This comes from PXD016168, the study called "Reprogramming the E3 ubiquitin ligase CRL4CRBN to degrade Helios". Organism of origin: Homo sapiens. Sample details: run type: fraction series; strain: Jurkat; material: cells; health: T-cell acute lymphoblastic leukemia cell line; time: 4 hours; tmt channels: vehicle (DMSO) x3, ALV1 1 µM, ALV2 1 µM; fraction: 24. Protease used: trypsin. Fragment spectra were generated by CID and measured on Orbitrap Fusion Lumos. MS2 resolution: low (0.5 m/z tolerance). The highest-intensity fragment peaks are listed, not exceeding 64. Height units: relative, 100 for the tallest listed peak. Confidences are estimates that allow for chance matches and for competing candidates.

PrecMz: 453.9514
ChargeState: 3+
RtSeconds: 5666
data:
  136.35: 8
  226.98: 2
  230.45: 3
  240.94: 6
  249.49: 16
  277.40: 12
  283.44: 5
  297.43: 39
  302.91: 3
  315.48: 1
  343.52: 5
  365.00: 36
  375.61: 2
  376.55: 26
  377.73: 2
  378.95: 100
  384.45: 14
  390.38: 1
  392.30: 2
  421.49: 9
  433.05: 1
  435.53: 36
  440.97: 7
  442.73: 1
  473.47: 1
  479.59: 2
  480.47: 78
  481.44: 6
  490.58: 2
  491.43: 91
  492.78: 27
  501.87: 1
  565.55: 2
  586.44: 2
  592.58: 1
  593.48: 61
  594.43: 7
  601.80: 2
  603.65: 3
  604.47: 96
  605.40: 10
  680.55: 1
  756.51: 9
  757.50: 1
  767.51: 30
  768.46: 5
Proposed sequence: (tmt)-IHIYLDK(tmt) [99%]
Formula: C59[13C]8H108N12[15N]2O15 | Precursor mass error: -0.3 ppm | Matched intensity: 84% | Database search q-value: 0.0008 | Species: Homo sapiens | Measured neutral mass: 1358.832 Da | Peptide ends: one end was not made by the enzyme | Order not fixed by the main ion series: I1-H2
Ions assigned: b4^2 = 378.95, y3 = 604.47, y2 = 491.43, b2 = 480.47, b3 = 593.48, b3^2 = 297.43, b5^2 = 435.53, y4 = 767.51, b6^2 = 492.78, y1 = 376.55, y4^2 = 384.45, y3 isotope = 605.40, b4 = 756.51, b3 isotope = 594.43, y5^2 = 440.97, b2^2 = 240.94, b2 isotope = 481.44, y4 isotope = 768.46, y3^2 = 302.91, a3 = 565.55, y1 isotope = 377.73, b4 isotope = 757.50